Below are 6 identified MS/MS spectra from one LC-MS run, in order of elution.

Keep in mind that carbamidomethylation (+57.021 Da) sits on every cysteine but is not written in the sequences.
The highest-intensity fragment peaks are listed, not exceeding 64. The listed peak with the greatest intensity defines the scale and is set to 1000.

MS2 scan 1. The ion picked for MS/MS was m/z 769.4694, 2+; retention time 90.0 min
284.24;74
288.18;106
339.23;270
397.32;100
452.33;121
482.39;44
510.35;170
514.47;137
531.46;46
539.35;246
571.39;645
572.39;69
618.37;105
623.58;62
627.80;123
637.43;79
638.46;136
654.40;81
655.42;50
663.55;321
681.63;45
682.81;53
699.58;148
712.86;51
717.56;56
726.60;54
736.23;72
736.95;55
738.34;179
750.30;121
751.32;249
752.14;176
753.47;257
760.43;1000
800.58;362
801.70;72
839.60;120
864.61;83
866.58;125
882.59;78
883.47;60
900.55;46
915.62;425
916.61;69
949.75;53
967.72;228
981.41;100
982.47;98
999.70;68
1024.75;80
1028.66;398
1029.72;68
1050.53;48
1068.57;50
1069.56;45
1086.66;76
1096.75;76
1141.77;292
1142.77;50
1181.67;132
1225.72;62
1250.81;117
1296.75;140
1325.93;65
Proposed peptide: IVAILLDTKGPEIR
Reliability: confident, 99%
Monoisotopic mass: 1536.9239 Da; Share of listed intensity explained: 58%; Backbone bonds with an ion: 10 of 13; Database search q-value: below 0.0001
Assigned peaks: {"288.18": "y2", "514.47": "y4", "571.39": "y5", "699.58": "y6", "800.58": "y7", "915.62": "y8", "1028.66": "y9", "1141.77": "y10", "1325.93": "y12", "663.55": "y12²⁺", "284.24": "b3", "397.32": "b4", "510.35": "b5", "623.58": "b6", "839.60": "b8", "967.72": "b9", "1024.75": "b10", "1250.81": "b12", "681.63": "y6-H2O", "949.75": "b9-H2O", "482.39": "a5", "760.43": "parent-H2O²⁺", "572.39": "y5+i", "801.70": "y7+i", "916.61": "y8+i", "1029.72": "y9+i", "1142.77": "y10+i"}

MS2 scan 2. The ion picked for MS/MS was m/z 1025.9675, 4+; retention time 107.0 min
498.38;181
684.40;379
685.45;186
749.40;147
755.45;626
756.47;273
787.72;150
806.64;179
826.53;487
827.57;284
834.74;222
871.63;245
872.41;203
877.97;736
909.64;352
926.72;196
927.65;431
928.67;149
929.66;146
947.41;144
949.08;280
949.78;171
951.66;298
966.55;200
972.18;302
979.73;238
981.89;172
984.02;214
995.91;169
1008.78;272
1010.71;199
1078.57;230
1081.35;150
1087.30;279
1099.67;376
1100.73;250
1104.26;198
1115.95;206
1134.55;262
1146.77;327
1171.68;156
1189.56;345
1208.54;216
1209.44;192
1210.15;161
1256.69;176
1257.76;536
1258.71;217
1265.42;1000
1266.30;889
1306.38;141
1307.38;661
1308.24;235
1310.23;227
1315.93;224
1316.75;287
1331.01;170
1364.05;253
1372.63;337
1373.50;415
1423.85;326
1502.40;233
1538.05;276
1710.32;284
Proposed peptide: IGETHEGASQMDWMEQEQDRGITITSAATTAAWEGHR
Reliability: fairly confident, 90%
Monoisotopic mass: 4099.8389 Da; Share of listed intensity explained: 31%; Backbone bonds with an ion: 10 of 36; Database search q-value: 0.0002
Assigned peaks: {"498.38": "y4", "684.40": "y5", "755.45": "y6", "826.53": "y7", "927.65": "y8", "1099.67": "y10", "1257.76": "y12", "1208.54": "b21²⁺", "1265.42": "b22²⁺", "1315.93": "b23²⁺", "685.45": "y5+i", "756.47": "y6+i", "827.57": "y7+i", "928.67": "y8+i", "1100.73": "y10+i", "1258.71": "y12+i"}

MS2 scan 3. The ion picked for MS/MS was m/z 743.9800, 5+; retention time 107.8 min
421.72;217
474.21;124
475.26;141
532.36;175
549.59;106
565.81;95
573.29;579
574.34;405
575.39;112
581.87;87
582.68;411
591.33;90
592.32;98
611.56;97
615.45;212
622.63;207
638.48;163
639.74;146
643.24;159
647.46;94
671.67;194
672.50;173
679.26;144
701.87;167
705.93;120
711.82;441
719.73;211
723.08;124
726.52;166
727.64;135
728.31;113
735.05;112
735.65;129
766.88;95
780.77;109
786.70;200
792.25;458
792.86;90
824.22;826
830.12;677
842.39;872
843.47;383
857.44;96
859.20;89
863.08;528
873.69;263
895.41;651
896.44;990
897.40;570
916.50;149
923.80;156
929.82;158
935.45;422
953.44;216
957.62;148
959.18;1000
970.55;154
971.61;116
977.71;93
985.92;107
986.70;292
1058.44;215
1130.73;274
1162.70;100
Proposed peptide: DKHPDADKLSVLNVNVGNDTLQIVCGAPNVEAGQK
Reliability: fairly confident, 90%
Monoisotopic mass: 3714.8635 Da; Share of listed intensity explained: 40%; Backbone bonds with an ion: 12 of 34; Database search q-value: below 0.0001
Assigned peaks: {"532.36": "y5", "842.39": "y8", "970.55": "y10", "615.45": "y12²⁺", "957.62": "y18²⁺", "985.92": "y19²⁺", "766.88": "b14²⁺", "824.22": "b15²⁺", "873.69": "b16²⁺", "959.18": "b18²⁺", "711.82": "b20³⁺", "830.12": "b23³⁺", "863.08": "b24³⁺", "935.45": "b26³⁺", "728.31": "y7-NH3", "843.47": "y8+i", "971.61": "y10+i"}

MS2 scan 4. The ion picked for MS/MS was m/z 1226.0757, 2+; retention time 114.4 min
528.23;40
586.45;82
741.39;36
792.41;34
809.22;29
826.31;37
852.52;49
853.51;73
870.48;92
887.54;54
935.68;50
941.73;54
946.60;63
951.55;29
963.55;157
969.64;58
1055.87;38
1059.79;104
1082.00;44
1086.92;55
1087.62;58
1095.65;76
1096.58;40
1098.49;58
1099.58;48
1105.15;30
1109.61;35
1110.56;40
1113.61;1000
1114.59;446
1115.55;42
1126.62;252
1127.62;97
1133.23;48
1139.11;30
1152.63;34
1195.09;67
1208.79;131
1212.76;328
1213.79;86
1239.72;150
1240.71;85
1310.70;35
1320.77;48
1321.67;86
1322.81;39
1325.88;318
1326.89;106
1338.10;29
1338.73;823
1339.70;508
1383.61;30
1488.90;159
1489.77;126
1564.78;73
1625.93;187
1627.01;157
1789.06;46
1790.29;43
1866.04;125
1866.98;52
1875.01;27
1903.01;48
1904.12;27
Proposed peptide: WFNTNYHYIVPEWDNVEPK
Reliability: confident, 99%
Monoisotopic mass: 2450.1331 Da; Share of listed intensity explained: 83%; Backbone bonds with an ion: 11 of 18; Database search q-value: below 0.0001
Assigned peaks: {"586.45": "y5", "887.54": "y7", "1113.61": "y9", "1212.76": "y10", "1325.88": "y11", "1488.90": "y12", "1625.93": "y13", "1789.06": "y14", "1903.01": "y15", "1059.79": "y17²⁺", "1133.23": "y18²⁺", "963.55": "b7", "1126.62": "b8", "1239.72": "b9", "1338.73": "b10", "1564.78": "b12", "1866.04": "b14", "870.48": "y7-NH3", "1095.65": "y9-H2O", "946.60": "b7-NH3", "1109.61": "b8-NH3", "1320.77": "b10-H2O", "1321.67": "b10-NH3", "935.68": "a7", "1310.70": "a10", "1114.59": "y9+i", "1127.62": "b8+i", "1213.79": "y10+i", "1240.71": "b9+i", "1322.81": "b10-NH3+i", "1326.89": "y11+i", "1339.70": "b10+i", "1489.77": "y12+i", "1627.01": "y13+i", "1866.98": "b14+i", "1904.12": "y15+i"}

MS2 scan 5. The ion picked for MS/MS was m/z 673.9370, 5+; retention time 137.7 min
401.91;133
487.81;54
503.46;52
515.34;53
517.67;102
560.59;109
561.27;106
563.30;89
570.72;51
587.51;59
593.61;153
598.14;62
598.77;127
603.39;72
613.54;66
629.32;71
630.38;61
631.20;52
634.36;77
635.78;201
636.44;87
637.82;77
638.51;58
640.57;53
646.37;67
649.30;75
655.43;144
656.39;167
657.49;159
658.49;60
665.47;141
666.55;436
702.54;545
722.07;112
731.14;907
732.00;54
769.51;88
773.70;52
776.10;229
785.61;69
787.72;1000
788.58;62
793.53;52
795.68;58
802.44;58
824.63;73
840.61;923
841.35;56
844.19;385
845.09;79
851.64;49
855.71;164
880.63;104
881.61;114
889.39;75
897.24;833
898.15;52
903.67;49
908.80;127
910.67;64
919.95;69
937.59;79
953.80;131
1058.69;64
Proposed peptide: SHHNVGGLPEDMEFELIEPINTLFKDEVR
Reliability: fairly confident, 90%
Monoisotopic mass: 3364.6398 Da; Share of listed intensity explained: 52%; Backbone bonds with an ion: 9 of 28; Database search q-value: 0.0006
Assigned peaks: {"646.37": "y5", "793.53": "y6", "666.55": "y11²⁺", "731.14": "y12²⁺", "844.19": "y14²⁺", "908.80": "y15²⁺", "855.71": "y21³⁺", "802.44": "b8", "401.91": "b8²⁺", "702.54": "b13²⁺", "776.10": "b14²⁺", "517.67": "b14³⁺", "840.61": "b15²⁺", "897.24": "b16²⁺", "953.80": "b17²⁺", "563.30": "y14³⁺ or b11-H2O²⁺"}

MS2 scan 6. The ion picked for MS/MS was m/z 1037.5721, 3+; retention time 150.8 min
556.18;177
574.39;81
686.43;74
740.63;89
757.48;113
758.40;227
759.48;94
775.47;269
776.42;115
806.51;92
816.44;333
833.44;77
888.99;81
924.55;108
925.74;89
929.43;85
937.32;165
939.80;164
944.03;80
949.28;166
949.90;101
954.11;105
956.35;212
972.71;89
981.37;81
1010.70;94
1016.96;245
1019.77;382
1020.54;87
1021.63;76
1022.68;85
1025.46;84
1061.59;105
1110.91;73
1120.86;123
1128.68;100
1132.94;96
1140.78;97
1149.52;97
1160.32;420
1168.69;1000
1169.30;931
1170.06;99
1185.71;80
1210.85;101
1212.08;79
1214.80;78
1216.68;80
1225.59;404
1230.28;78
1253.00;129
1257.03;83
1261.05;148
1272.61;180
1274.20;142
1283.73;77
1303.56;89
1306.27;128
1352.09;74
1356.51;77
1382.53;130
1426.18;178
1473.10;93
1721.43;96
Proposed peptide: TYNIVALPGDGIGPEILNGSLSLLEIISNK
Reliability: fairly confident, 90%
Monoisotopic mass: 3109.6911 Da; Share of listed intensity explained: 34%; Backbone bonds with an ion: 8 of 29; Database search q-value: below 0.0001
Assigned peaks: {"816.44": "y7", "1016.96": "y9", "949.28": "y18²⁺", "1168.69": "y23²⁺", "1225.59": "y24²⁺", "1261.05": "y25²⁺", "775.47": "b7", "1214.80": "b12", "1382.53": "b27²⁺", "1426.18": "b28²⁺", "686.43": "y6-NH3", "757.48": "b7-H2O", "740.63": "b15-H2O²⁺", "574.39": "y5 or b5-NH3", "776.42": "b7+i"}

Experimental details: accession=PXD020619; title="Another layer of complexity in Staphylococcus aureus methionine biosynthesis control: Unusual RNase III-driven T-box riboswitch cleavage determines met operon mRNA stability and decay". Source species: Staphylococcus aureus subsp. aureus str. Newman. Digestion was done with trypsin. Fragmentation technique: CID. Expect fragment mass errors of up to 0.5 m/z.